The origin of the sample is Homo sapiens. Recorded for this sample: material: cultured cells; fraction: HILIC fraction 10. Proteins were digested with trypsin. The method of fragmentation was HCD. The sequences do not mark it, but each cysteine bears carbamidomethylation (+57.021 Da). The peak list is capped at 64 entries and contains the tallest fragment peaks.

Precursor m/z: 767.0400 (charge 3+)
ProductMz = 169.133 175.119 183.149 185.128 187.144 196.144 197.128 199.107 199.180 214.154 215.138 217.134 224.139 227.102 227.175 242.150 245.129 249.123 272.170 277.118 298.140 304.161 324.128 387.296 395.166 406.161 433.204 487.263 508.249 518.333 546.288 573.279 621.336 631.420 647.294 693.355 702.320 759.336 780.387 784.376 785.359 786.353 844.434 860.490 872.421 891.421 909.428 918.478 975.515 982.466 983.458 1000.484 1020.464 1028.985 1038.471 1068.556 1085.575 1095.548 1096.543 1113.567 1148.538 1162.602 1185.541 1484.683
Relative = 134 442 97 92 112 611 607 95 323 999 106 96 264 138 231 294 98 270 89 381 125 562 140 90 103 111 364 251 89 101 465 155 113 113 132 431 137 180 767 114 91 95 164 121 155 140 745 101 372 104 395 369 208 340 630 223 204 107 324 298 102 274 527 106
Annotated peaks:
| m/z | ion |
|---|---|
| 175.119 | y1 |
| 214.154 | a2 |
| 217.134 | int. PF-28 |
| 224.139 | b2-18 |
| 242.150 | b2 |
| 245.129 | int. PF |
| 249.123 | int. FE-28 |
| 277.118 | int. FE |
| 304.161 | y2 |
| 406.161 | int. FEE |
| 433.204 | y3 |
| 546.288 | y4 |
| 573.279 | int. PFRGD |
| 693.355 | y5 |
| 702.320 | int. PFRGDE |
| 780.387 | y6 |
| 891.421 | y7-18 |
| 909.428 | y7 |
| 982.466 | b9-18 |
| 983.458 | b9-17 |
| 1000.484 | b9 |
| 1020.464 | y8-18 |
| 1028.985 | y17^2 |
| 1038.471 | y8 |
| 1085.575 | a10 |
| 1095.548 | b10-18 |
| 1096.543 | b10-17 |
| 1113.567 | b10 |
| 1185.541 | y9 |
| 1484.683 | y12 |
Suggested sequence: QLPFRGDEGIFEESFIEER at M+1
Estimated confidence: fairly confident
Explained intensity: 64%
Bonds covered: 12 of 18
Source protein: Sorting nexin-12 (SNX12, Q9UMY4)
Position in protein: 101-119
Protein's organism: Homo sapiens
Neutral mass: 2298.098 Da (M+1 peak)
Residues whose order the peaks leave open: Q1-L2, P3-D7, E8-G9